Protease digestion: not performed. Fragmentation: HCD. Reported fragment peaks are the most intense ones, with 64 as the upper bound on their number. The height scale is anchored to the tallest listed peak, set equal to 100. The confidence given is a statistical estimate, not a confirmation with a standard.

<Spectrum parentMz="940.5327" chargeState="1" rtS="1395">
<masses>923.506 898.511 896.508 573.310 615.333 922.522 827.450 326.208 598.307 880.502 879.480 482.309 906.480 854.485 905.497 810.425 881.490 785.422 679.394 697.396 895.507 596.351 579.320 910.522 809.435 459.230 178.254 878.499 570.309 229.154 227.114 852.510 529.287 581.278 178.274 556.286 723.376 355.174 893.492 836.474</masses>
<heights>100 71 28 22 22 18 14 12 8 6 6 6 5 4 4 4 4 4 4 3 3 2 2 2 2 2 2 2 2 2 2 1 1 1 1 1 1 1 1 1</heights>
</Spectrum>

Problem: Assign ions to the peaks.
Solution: 229.154 (y(2) +PL); 326.208 (y(3) +P); 482.309 (y(4) +R); 596.351 (y(5) +N); 697.396 (y(6) +T); 459.230 (b(4)); 615.333 (b(5) +R); 809.435 (b(7) +PP); 579.320 (y(5)-NH3); 679.394 (y(6)-H2O); 836.474 (y(7)-NH3); 598.307 (b(5)-NH3); 922.522 (prec-H2O); 923.506 (prec-NH3)

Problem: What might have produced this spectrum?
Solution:
1. SRTNRPPL (very high)

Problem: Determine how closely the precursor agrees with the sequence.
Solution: With a calculated m/z of 940.5323, the error comes to +0.4 ppm.

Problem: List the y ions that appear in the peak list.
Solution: y2, y3, y4, y5 and y6.